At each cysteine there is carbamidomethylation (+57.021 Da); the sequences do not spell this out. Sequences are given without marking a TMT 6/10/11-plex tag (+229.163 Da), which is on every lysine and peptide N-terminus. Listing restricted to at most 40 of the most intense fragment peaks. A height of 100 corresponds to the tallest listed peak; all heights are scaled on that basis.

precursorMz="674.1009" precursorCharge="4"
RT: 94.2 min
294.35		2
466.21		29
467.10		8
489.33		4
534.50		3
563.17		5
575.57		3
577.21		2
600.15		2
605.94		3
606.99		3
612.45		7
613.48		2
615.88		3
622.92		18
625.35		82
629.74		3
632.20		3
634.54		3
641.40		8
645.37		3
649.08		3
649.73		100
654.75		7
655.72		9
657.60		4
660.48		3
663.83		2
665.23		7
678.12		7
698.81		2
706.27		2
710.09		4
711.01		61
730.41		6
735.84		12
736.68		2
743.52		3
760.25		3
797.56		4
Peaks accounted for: 466.21 -> y4, 730.41 -> y6, 612.45 -> y10++, 797.56 -> b3, 735.84 -> b10++, 655.72 -> b14+++, 622.92 -> b14-H3PO4+++, 711.01 -> b16-H3PO4+++, 649.73 -> prec-H3PO4++++, 467.10 -> y4 isotope
Candidate peptides:
- KPLSVSPSTDGLRS[Phospho]PS[Phospho]PPPR (confidence 80%)

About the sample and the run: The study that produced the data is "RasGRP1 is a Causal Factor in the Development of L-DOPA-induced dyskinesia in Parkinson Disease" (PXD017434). Organism of origin: Mus musculus. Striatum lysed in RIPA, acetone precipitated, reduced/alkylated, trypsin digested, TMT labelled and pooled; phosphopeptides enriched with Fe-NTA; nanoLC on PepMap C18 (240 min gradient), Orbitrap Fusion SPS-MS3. Sample conditions: material: striatum; treatment: L-DOPA; extract: phosphopeptide enrichment (Fe-NTA). Digestion enzyme: trypsin. Fragmentation by CID; spectra measured on Orbitrap Fusion. Fragment m/z values are accurate only to about 0.5.